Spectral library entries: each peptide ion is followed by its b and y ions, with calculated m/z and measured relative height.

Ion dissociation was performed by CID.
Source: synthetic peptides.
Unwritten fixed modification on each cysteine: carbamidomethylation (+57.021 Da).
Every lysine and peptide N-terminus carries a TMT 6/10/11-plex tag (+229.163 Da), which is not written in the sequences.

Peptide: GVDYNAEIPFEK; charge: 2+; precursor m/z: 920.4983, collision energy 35
376.276 26 y1
386.260 7 b2
501.287 67 b3
505.318 7 y2
652.387 4 y3
664.350 7 b4
749.440 100 y4
778.393 11 b5
849.430 11 b6
862.524 22 y5
978.473 41 b7
991.566 7 y6
1062.603 7 y7
1091.557 44 b8
1176.646 4 y8
1339.710 19 y9
1464.721 4 b11

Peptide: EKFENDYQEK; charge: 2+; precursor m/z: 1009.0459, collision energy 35
359.213 1 b1
376.276 19 y1
505.318 9 y2
553.816 1 b5^2
611.329 7 b6^2
633.377 4 y3
716.471 8 b2
756.890 2 b8^2
796.440 97 y4
821.412 8 b9^2
829.943 37 y9^2
863.539 7 b3
911.467 9 y5
992.582 21 b4
1025.510 18 y6
1106.625 10 b5
1154.553 7 y7
1221.652 100 b6
1301.621 12 y8
1384.715 10 b7
1512.773 10 b8
1641.816 25 b9
1658.879 8 y9

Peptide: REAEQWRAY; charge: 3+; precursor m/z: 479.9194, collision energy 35
182.081 25 y1
253.118 17 y2
258.161 25 b2^2
293.679 17 b3^2
358.200 100 b4^2
386.271 17 b1
409.219 25 y3
422.230 83 b5^2
426.704 42 y6^2
462.222 100 y7^2
515.314 33 b2
586.351 25 b3
593.320 8 b7^2
595.299 58 y4
723.357 50 y5
852.400 8 y6
923.437 8 y7

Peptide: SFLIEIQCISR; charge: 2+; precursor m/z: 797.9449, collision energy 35
262.151 1 y2
317.202 24 b1
375.235 6 y3
453.229 1 y7^2
464.271 46 b2
535.266 27 y4
566.313 1 y9^2
577.355 86 b3
639.847 3 y10^2
663.324 25 y5
690.439 59 b4
776.408 100 y6
819.481 81 b5
905.451 71 y7
932.565 32 b6
1018.535 65 y8
1060.624 33 b7
1131.619 51 y9
1220.655 14 b8
1278.688 33 y10
1333.739 7 b9
1420.771 14 b10

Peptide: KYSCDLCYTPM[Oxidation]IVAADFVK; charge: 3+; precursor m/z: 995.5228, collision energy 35
376.276 15 y1
475.344 17 y2
556.794 36 b5^2
587.428 3 b1
613.336 7 b6^2
619.854 1 y9^2
622.413 27 y3
668.381 25 y10^2
693.352 30 b7^2
718.905 4 y11^2
737.440 24 y4
750.491 2 b2
774.883 40 b8^2
800.436 1 y12^2
808.477 31 y5
825.407 100 b9^2
837.523 2 b3
873.933 1 b10^2
879.514 53 y6
880.452 24 y13^2
936.994 2 y14^2
947.451 27 b11^2
978.582 31 y7
1003.993 12 b12^2
1053.527 33 b13^2
1074.522 1 y16^2
1089.046 23 b14^2
1091.666 11 y8
1112.581 8 b5
1124.564 13 b15^2
1182.078 20 b16^2
1225.665 7 b6
1238.702 3 y9
1255.612 8 b17^2
1305.146 10 b18^2
1335.754 39 y10
1385.696 6 b7
1436.802 6 y11
1548.759 9 b8
1599.865 2 y12
1649.807 26 b9
1872.980 1 y14

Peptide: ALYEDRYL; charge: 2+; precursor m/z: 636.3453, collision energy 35
295.165 6 y2
301.207 19 b1
348.172 2 y5^2
414.291 22 b2
429.703 3 y6^2
451.266 89 y3
486.245 2 y7^2
489.266 100 b6^2
566.293 72 y4
570.798 87 b7^2
577.355 30 b3
695.336 5 y5
706.397 89 b4
821.424 96 b5
858.399 19 y6
971.483 22 y7
977.525 1 b6

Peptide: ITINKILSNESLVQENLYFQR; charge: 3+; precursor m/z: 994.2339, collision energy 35
303.178 2 y2
343.254 14 b1
444.302 11 b2
450.246 10 y3
485.243 2 y7^2
514.847 26 b5^2
549.272 2 y8^2
557.386 27 b3
571.389 40 b6^2
613.309 23 y4
627.931 37 b7^2
671.429 32 b4
698.865 4 y11^2
726.393 12 y5
728.469 47 b9^2
792.990 94 b10^2
820.407 3 y13^2
836.506 67 b11^2
840.436 46 y6
863.923 4 y14^2
893.048 81 b12^2
920.465 4 y15^2
942.582 100 b13^2
969.479 38 y7
977.007 14 y16^2
1006.611 25 b14^2
1028.687 8 b5
1071.133 16 b15^2
1097.537 71 y8
1128.154 23 b16^2
1141.771 10 b6
1155.636 12 y17^2
1184.696 40 b17^2
1196.606 54 y9
1212.658 23 y18^2
1254.855 10 b7
1266.228 22 b18^2
1269.200 16 y19^2
1309.690 23 y10
1319.724 64 y20^2
1339.762 9 b19^2
1341.887 5 b8
1396.722 44 y11
1403.791 32 b20^2
1455.930 3 b9
1525.765 9 y12
1584.973 5 b10
1639.807 9 y13
1672.005 2 b11
1726.839 24 y14
1785.089 3 b12
1839.924 12 y15
1884.157 4 b13
1953.008 4 y16

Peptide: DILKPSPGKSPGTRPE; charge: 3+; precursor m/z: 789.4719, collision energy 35
328.672 2 y6^2
345.197 47 b1
458.281 24 b2
464.815 49 b4^2
502.262 4 y4
513.342 4 b5^2
550.817 5 y8^2
556.858 24 b6^2
559.283 11 y5
571.365 29 b3
579.327 4 y9^2
605.384 9 b7^2
627.854 45 y10^2
633.895 5 b8^2
656.336 35 y6
671.370 7 y11^2
719.896 100 y12^2
743.368 33 y7
812.524 20 b9^2
856.040 15 b10^2
898.525 29 y13^2
904.566 2 b11^2
928.623 47 b4
933.077 22 b12^2
955.067 18 y14^2
983.601 18 b13^2
1011.609 82 y15^2
1025.676 4 b5
1061.651 5 b14^2
1100.626 5 y8
1112.708 13 b6
1157.648 4 y9
1254.700 16 y10
1341.732 5 y11
1438.785 45 y12

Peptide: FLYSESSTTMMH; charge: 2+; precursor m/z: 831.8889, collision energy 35
287.117 15 y2
377.239 9 b1
418.158 9 y3
462.184 3 y8^2
490.323 18 b2
519.205 11 y4
587.231 5 y10^2
620.253 7 y5
643.773 2 y11^2
653.386 29 b3
707.285 7 y6
740.418 12 b4
794.317 19 y7
869.461 38 b5
923.360 4 y8
956.493 23 b6
1010.392 10 y9
1043.525 17 b7
1144.572 17 b8
1173.455 12 y10
1245.620 29 b9
1286.539 9 y11
1376.661 44 b10
1507.701 100 b11

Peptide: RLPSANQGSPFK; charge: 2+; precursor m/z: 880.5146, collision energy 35
376.276 65 y1
386.271 32 b1
498.793 2 b7^2
499.355 18 b2
503.780 1 y7^2
523.344 10 y2
527.304 1 b8^2
539.298 1 y8^2
570.820 8 b9^2
596.408 2 b3
619.346 6 b10^2
620.397 100 y3
631.341 3 y10^2
683.440 7 b4
687.883 5 y11^2
692.880 26 b11^2
707.429 22 y4
754.477 12 b5
764.450 39 y5
868.520 18 b6
892.509 7 y6
996.579 19 b7
1006.552 17 y7
1053.600 17 b8
1077.589 14 y8
1140.632 51 b9
1164.621 5 y9
1237.685 2 b10
1261.674 69 y10
1374.758 36 y11
1384.753 56 b11

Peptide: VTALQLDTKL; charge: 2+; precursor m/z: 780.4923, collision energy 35
329.239 19 b1
430.286 14 b2
473.792 4 y6^2
489.360 8 y2
501.323 29 b3
590.407 100 y3
614.407 27 b4
616.377 2 y9^2
705.434 33 y4
714.945 96 b9^2
742.466 31 b5
818.518 25 y5
855.550 17 b6
946.577 24 y6
970.577 76 b7
1059.661 23 y7
1071.625 5 b8
1130.698 15 y8
1231.746 33 y9